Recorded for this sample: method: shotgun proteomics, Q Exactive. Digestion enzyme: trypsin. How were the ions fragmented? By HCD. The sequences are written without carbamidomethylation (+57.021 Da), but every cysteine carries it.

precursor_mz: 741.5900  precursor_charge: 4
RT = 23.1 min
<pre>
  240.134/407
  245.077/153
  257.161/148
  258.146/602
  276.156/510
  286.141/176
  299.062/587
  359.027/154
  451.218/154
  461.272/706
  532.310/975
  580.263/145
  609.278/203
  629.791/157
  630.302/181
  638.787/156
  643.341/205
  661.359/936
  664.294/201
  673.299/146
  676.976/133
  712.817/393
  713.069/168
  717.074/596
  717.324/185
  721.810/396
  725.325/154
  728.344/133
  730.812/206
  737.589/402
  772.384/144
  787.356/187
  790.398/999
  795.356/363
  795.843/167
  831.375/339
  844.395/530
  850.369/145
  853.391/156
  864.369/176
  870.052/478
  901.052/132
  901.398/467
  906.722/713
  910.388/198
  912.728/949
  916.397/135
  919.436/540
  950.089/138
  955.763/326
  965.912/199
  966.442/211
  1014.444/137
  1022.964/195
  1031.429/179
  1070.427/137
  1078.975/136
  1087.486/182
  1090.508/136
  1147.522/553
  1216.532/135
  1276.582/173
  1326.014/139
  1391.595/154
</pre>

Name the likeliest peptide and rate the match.
1) VKEDEKEREDGKEDEGGNEEEAGKEK: 0.99

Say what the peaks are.
internal-ED at 245.077, internal-AGK at 257.161, y2-H2O at 258.146, y2 at 276.156, y8-H2O++ at 451.218, y4 at 461.272, y5 at 532.310, b10++ at 629.791, y12++ at 638.787, y6-H2O at 643.341, y6 at 661.359, b19+++ at 725.325, y7-H2O at 772.384, y7 at 790.398, y22+++ at 831.375, b14++ at 844.395, y16++ at 853.391, y24+++ at 912.728, y8 at 919.436, b18-NH3++ at 1014.444, b18++ at 1022.964, b19-NH3++ at 1078.975, b19++ at 1087.486, y10 at 1090.508, y11 at 1147.522, b21++ at 1216.532, y12 at 1276.582, y13 at 1391.595